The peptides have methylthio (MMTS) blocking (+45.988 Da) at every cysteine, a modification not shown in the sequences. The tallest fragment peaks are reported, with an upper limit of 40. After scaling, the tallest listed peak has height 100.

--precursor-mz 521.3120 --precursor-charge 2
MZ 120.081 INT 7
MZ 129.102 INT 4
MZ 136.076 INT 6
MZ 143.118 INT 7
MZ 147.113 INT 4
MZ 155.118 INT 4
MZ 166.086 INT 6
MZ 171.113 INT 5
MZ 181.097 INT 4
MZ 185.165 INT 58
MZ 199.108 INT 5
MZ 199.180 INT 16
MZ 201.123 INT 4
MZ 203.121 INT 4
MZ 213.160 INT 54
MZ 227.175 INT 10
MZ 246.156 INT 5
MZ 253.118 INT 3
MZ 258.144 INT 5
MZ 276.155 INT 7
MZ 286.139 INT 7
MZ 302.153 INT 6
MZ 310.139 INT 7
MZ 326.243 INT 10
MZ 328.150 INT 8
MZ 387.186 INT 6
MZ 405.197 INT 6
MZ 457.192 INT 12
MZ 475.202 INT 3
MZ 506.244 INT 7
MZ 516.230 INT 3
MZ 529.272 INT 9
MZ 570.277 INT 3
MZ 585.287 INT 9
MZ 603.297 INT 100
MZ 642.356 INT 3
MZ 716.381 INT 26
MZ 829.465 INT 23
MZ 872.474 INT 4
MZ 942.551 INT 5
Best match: VLIIPTEEK (99%)
Calculated mass: 1040.6118 Da | Precursor mass error: -2.2 ppm | Intensity explained: 84% | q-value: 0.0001 | Neutral mass: 1040.609 Da | Order taken from the database: none
Fragment matches: 129.10 = y1-H2O, 147.11 = y1, 171.11 = internal PT-CO, 181.10 = internal PT-H2O, 185.17 = a2, 199.11 = internal PT, 199.18 = internal LI-CO, 213.16 = b2, 227.18 = internal LI, 258.14 = y2-H2O, 276.16 = y2, 302.15 = y5²⁺, 310.14 = internal PTE-H2O, 326.24 = b3, 328.15 = internal PTE, 387.19 = y3-H2O, 405.20 = y3, 457.19 = internal PTEE, 506.24 = y4, 585.29 = y5-H2O, 603.30 = y5, 716.38 = y6, 829.47 = y7, 942.55 = y8

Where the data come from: Organism of origin: Marchantia polymorpha. Digestion: trypsin. Precursors were fragmented using HCD; instrument: Orbitrap Exploris 480.